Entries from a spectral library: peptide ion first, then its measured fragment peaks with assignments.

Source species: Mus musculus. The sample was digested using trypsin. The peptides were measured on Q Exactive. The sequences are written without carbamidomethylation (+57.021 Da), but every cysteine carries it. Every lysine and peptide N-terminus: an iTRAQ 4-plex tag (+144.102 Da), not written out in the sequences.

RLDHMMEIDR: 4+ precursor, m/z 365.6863
102.06, 0.06 (Imm-E)
104.05, 0.38 (Imm-M)
110.07, 0.64 (Imm-H)
112.09, 0.04 (Imm-R-NH3)
120.08, 0.07
129.05, 0.03
129.07, 0.03
136.08, 0.07
145.11, 0.07 (tag ion)
151.11, 0.04 (b1²⁺)
158.06, 0.09
158.09, 0.15 (y1-NH3)
163.12, 0.04
166.13, 0.04
168.13, 0.05
175.12, 0.65 (y1)
187.09, 0.04
191.13, 0.04
193.65, 0.04
197.13, 0.11
198.11, 0.06
201.11, 0.03
213.47, 0.24
215.14, 0.09
222.16, 0.04
229.17, 0.16
233.10, 0.03 (internal ME-CO)
255.11, 0.06
261.09, 0.05 (internal ME)
264.16, 0.03
264.66, 0.03
265.16, 0.99 (b3²⁺)
273.12, 0.22 (y2-NH3)
284.18, 0.03
289.70, 0.04
290.15, 0.25 (y2)
291.21, 0.11
301.21, 0.03 (b1)
302.18, 0.04
310.69, 0.04
311.18, 0.06
311.70, 0.05
319.70, 0.26
324.69, 0.14 (b4-H2O²⁺)
325.18, 0.06 (b4-NH3²⁺)
333.69, 0.60 (b4²⁺)
385.22, 0.05 (y3-H2O)
386.20, 0.03 (y3-NH3)
399.21, 0.03 (b5²⁺)
402.25, 0.04
403.23, 0.25 (y3)
416.26, 0.04
431.32, 0.05
457.34, 0.10
512.29, 0.13 (b3-NH3)
514.26, 0.14 (y4-H2O)
527.32, 0.04
529.32, 1.00 (b3)
532.27, 0.23 (y4)
638.39, 0.06 (a4)
648.37, 0.03 (b4-H2O)
649.36, 0.04 (b4-NH3)
663.31, 0.08 (y5)
666.38, 0.38 (b4)
Chance of being right: 0.99

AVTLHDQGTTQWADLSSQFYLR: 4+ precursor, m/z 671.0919
101.07, 0.13 (Imm-Q)
110.07, 0.22 (Imm-H)
120.08, 0.26 (Imm-F)
130.07, 0.29
136.08, 0.30 (Imm-Y)
145.11, 0.28 (tag ion)
159.09, 1.00 (Imm-W)
175.12, 0.34 (y1)
201.12, 0.14 (internal VT)
216.15, 0.19 (b1)
229.15, 0.08
244.18, 0.09
288.20, 0.09 (y2)
291.21, 0.28
329.23, 0.21
348.24, 0.13
371.21, 0.12
373.15, 0.10 (internal WAD)
391.22, 0.16 (b6²⁺)
398.25, 0.10 (b3-H2O)
416.26, 0.10 (b3)
442.31, 0.19
451.27, 0.12 (y3)
455.25, 0.19 (b7²⁺)
483.76, 0.24 (b8²⁺)
506.27, 0.13
511.34, 0.12 (b4-H2O)
525.28, 0.30 (b9-H2O²⁺)
529.35, 0.17 (b4)
534.28, 0.21 (b9²⁺)
545.31, 0.08
557.41, 0.14
566.80, 0.32
571.36, 0.10
575.80, 0.37 (b10-H2O²⁺)
584.32, 0.14
584.81, 0.14 (b10²⁺)
590.34, 0.16
593.32, 0.24
598.33, 0.25 (y4)
604.81, 0.14
613.81, 0.10
619.36, 0.14
639.83, 0.28 (b11-H2O²⁺)
646.37, 0.10
648.84, 0.31 (b11²⁺)
658.39, 0.13
666.41, 0.09 (b5)
726.40, 0.12 (y5)
781.43, 0.16 (b6)
786.45, 0.37
787.26, 0.13
813.42, 0.35 (y6)
816.48, 0.12
834.91, 0.09 (b14²⁺)
899.53, 0.17
900.34, 0.21
900.46, 0.62 (y7)
1013.42, 0.24
1013.54, 0.20 (y8)
1126.50, 0.28
1128.57, 0.37 (y9)
1197.54, 0.59
1199.60, 0.11 (y10)
Chance of being right: 0.99

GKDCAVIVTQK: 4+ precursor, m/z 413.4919
110.07, 0.44
120.08, 0.08
136.08, 0.11
145.11, 0.33 (tag ion)
158.09, 0.05
163.12, 0.21
175.12, 0.17
195.16, 0.09
204.15, 0.04
209.16, 0.05
213.09, 0.09
228.18, 0.10
232.14, 0.09
246.19, 0.06
273.17, 0.05
276.69, 0.06
280.18, 0.06
291.21, 1.00 (y1)
295.18, 0.41 (b3²⁺)
301.20, 0.07
301.22, 0.06
329.69, 0.17
346.20, 0.05
348.24, 0.53
351.21, 0.05
361.20, 0.10
365.21, 0.13
375.20, 0.51 (b4²⁺)
379.21, 0.06
390.28, 0.10
395.71, 0.04
396.22, 0.06
396.72, 0.55
401.26, 0.11 (y2-H2O)
402.25, 0.36 (y2-NH3)
404.30, 0.07
406.24, 0.04
409.71, 0.06
410.21, 0.06
410.71, 0.80 (b5²⁺)
419.27, 0.12 (y2)
423.23, 0.04
445.25, 0.06
446.25, 0.37
447.30, 0.15
448.23, 0.06
454.28, 0.06
459.75, 0.06
460.25, 0.42 (b6²⁺)
478.28, 0.04
487.75, 0.05
501.28, 0.08
520.32, 0.26 (y3)
530.30, 0.05
560.32, 0.04
589.36, 0.09 (b3)
594.37, 0.12
615.32, 0.07
657.37, 0.05
658.38, 0.06
681.41, 0.47
792.43, 0.06 (a5)
820.42, 0.20 (b5)
919.49, 0.09 (b6)
Chance of being right: 0.90

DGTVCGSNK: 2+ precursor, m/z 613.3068
110.07, 0.09
126.06, 0.11
138.05, 0.13
144.07, 0.12
145.11, 0.47 (tag ion)
163.12, 0.21
175.12, 0.17
188.15, 0.34
228.18, 0.22
260.14, 0.55 (b1)
272.14, 0.12
272.17, 0.09
289.16, 0.43 (a2)
291.21, 0.82 (y1)
317.16, 0.12 (b2)
374.18, 0.29
388.23, 0.11 (y2-NH3)
390.21, 0.25 (a3)
400.20, 0.68 (b3-H2O)
405.26, 0.37 (y2)
418.20, 0.53 (b3)
419.27, 0.30
441.26, 0.19
445.25, 0.12
471.27, 0.10
473.25, 0.14
489.28, 0.20 (a4)
492.29, 0.26 (y3)
499.26, 0.17 (b4-H2O)
517.27, 0.30 (b4)
532.77, 0.23
549.31, 0.63 (y4)
556.28, 0.21
565.24, 0.09
586.30, 0.13
604.30, 0.20 (p-H2O²⁺)
618.33, 0.08
649.31, 0.09 (a5)
663.22, 0.11
677.30, 0.13 (b5)
691.33, 0.10 (y5-H2O)
692.31, 0.22
709.34, 1.00 (y5)
734.32, 0.08 (b6)
735.33, 0.11
776.37, 0.13
807.32, 0.23
808.41, 0.39 (y6)
821.35, 0.07 (b7)
846.45, 0.17
909.46, 0.09 (y7)
920.42, 0.07
935.40, 0.08 (b8)
936.39, 0.10
948.40, 0.10
949.41, 0.16
953.41, 0.14
966.48, 0.45 (y8)
1063.49, 0.14
1064.51, 0.26
1065.49, 0.08
1080.56, 0.08
1081.50, 0.85
1082.65, 0.08
Chance of being right: 0.99